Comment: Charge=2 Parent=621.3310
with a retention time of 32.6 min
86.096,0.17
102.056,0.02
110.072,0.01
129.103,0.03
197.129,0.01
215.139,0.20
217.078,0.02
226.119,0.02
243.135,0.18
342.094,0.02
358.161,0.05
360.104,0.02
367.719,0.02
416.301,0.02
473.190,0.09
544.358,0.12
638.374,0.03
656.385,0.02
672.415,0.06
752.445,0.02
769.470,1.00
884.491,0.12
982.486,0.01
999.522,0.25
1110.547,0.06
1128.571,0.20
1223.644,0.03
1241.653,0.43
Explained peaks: y3 at 416.301 | y5 at 544.358 | y6 at 672.415 | y7 at 769.470 | y8 at 884.491 | y9 at 999.522 | y10 at 1128.571 | b2 at 243.135 | b3 at 358.161 | b4 at 473.190 | b10 at 1110.547 | y7-NH3 at 752.445 | y9-NH3 at 982.486 | a2 at 215.139 | precursor at 1241.653 | internal-PQ at 226.119 | internal-EDD-H2O at 342.094 | internal-EDD at 360.104 | internal-PQGARK at 638.374 | immonium L/I at 86.096 | immonium E at 102.056
ID: LEDDPQGARKI (almost certain)
Formula: C52H88N16O19; Calculated mass: 1240.6412 Da; Precursor error: +5.1 ppm; Intensity explained: 96%; Bond coverage: 8 of 10; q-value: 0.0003; From protein: Lethal(3)malignant brain tumor-like protein 2 (L3MBTL2, Q969R5); Organism: Homo sapiens; Observed mass: 1240.647 Da; Order not fixed by the main ion series: G7-A8, R9-K10

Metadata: Taxon: Homo sapiens. No protease was used to prepare these peptides. Measurements were performed with orbitrap as the instrument.